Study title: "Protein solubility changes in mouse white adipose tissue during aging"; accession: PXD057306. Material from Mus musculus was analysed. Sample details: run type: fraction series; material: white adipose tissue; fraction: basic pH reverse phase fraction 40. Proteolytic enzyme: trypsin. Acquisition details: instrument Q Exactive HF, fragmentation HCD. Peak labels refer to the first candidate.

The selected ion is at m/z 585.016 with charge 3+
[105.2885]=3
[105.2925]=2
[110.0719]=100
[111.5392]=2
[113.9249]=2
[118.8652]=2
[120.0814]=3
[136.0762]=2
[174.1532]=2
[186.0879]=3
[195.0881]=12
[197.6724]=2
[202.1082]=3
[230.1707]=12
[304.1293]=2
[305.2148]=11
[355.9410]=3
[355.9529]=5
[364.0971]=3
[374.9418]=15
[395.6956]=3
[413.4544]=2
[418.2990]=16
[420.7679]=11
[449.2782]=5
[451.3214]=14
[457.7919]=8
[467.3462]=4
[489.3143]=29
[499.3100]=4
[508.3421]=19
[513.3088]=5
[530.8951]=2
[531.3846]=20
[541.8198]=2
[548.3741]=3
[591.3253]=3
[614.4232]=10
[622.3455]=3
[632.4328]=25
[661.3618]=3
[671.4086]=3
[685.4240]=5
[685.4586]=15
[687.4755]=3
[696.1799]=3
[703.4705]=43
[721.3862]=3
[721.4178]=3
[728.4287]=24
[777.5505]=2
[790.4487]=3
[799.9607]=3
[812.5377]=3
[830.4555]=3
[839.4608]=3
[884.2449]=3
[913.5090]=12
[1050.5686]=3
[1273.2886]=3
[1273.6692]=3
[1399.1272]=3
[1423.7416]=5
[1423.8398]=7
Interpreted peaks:
451.3214  y1 +K[TMTpro]
508.3421  y2 +G
671.4086  y3 +Y
728.4287  y4 +G
913.5090  y6 +GQ
1050.5686  y7 +H
418.2990  b1 +[TMTpro]-L
531.3846  b2 +L
632.4328  b3 +T
703.4705  b4 +A
420.7679  b5++ +H
449.2782  b6++ +G
513.3088  b7++ +Q
541.8198  b8++ +G
839.4608  y5-NH3
614.4232  b3-H2O
685.4586  b4-H2O
186.0879  int GQ
195.0881  int HG
110.0719  immonium H
136.0762  immonium Y
305.2148  cleaved tag
Possible peptides:
- [TMTpro]-LLTAHGQGYGK[TMTpro] (0.99)
PTMs: a TMTpro tag on the N-terminus and a TMTpro tag on K11 | Elemental formula: C67[13C]14H131N17[15N]4O21 | Explained intensity: 67% | Backbone bonds with an ion: 10 of 10 | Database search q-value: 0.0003 | Protein match: Trafficking protein particle complex subunit 12 (Trappc12, Q8K2L8) | Protein's organism: Mus musculus | Order not fixed by the main ion series: none